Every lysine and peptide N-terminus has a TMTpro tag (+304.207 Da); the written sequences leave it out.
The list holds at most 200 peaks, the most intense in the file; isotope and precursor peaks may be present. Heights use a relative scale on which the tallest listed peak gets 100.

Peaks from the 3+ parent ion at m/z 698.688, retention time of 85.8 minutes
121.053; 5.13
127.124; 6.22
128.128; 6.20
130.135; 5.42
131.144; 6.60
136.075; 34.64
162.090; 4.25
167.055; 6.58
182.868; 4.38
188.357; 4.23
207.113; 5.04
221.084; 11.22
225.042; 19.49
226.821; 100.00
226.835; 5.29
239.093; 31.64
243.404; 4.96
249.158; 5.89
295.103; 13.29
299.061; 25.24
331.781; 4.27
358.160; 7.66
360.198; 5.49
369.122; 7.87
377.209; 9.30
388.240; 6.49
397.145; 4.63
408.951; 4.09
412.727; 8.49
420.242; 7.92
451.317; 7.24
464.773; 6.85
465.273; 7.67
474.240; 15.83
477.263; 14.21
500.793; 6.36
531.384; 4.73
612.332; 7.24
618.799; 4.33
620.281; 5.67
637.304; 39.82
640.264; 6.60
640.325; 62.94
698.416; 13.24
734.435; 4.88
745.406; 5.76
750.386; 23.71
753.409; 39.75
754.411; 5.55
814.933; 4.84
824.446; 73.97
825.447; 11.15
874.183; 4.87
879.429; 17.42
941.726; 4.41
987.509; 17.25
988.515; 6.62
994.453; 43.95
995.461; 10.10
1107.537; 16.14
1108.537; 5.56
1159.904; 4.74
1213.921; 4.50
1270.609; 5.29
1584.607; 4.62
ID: DGYIAYIDELYNANR
Probability: 0.99
Other possibilities: none close
Mods: only the fixed ones
Formula: C88[13C]7H141N21[15N]2O30
Calculated mass: 2093.0390 Da
Explained intensity: 56%
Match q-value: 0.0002
Order not shown by the fragments: A13-R15
Interpreted peaks: {"824.446": "b5", "640.325": "b3", "994.453": "y8", "637.304": "y5", "753.409": "b4", "136.075": "imm Y", "750.386": "y6", "879.429": "y7", "987.509": "b6", "1107.537": "y9", "474.240": "y4", "477.263": "b2", "825.447": "b5 M+1", "995.461": "y8 M+1", "420.242": "b1", "358.160": "internal IDE", "612.332": "a3", "988.515": "b6 M+1", "131.144": "reporter", "127.124": "reporter", "128.128": "reporter", "620.281": "y5-NH3", "1108.537": "y9 M+1", "754.411": "b4 M+1", "360.198": "y3", "130.135": "reporter", "1270.609": "y10"}

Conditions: The digestion used trypsin. Acquired on Orbitrap Fusion Lumos.